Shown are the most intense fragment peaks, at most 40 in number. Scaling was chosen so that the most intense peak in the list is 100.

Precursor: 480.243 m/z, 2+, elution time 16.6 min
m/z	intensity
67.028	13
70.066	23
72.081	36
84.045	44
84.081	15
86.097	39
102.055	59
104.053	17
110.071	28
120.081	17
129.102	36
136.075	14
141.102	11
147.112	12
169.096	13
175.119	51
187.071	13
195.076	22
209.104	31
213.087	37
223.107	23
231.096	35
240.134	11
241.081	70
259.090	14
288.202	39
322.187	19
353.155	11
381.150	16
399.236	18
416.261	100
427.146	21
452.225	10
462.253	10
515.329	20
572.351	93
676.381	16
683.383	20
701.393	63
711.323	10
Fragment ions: 175.12 y1 +R, 288.20 y2 +L, 416.26 y3 +Q, 515.33 y4 +V, 572.35 y5 +G, 701.39 y6 +E, 259.09 b2 +EE, 399.24 y3-NH3, 683.38 y6-H2O, 241.08 b2-H2O, 427.15 b4-H2O, 102.06 a1, 231.10 a2, 187.07 internal-EG, 72.08 imm. V, 84.05 imm. E-H2O, 86.10 imm. L/I
First choice: EEEGVQLR
Assignment confidence: firm, 99%
Alternatives: nothing close
PTMs: none
Backbone bonds with an ion: 6 of 7
From protein: Importin subunit alpha (NEZAVI_LOCUS15471, A0A9P0HTE8)
Neutral mass: 958.471 Da
Order not shown by the fragments: none

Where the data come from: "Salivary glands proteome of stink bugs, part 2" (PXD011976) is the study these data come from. The sample analysed here came from Nezara viridula. Recorded for this sample: material: salivary glands; sex and stage: mature female; extract: soluble protein extract, trypsin digest. Proteins were digested with trypsin. What were the spectra measured on? Q Exactive Plus.